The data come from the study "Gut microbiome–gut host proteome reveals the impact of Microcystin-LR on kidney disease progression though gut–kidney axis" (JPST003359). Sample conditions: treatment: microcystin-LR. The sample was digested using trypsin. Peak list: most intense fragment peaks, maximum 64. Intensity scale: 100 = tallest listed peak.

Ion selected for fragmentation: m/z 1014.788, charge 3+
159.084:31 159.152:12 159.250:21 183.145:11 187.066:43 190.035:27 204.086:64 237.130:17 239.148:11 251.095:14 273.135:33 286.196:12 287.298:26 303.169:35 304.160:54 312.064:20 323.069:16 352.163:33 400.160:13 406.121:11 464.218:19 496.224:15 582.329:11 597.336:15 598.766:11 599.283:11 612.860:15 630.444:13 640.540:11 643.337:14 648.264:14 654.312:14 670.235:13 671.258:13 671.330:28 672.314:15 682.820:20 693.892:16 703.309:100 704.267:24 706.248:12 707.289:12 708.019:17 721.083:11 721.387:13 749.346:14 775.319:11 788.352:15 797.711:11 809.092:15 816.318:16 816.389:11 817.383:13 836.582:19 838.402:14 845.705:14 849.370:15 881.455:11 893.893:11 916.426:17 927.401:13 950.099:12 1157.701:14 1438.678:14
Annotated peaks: y2 +ER = 304.160 | y6 = 703.309 | y6(2+) = 352.163 | y7 +L = 816.389 | y13 = 1438.678 | b2 +DA = 187.066 | b6 = 671.330 | b11(2+) = 599.283 | b6-NH3 = 654.312 | a6 = 643.337 | internal PGC[+71.0371]A = 400.160
Top candidate: DAVQKEPVQDSC[+71.0371]GC[+71.0371]YSVSSVLPGC[+71.0371]AER isolated at M+2 0.60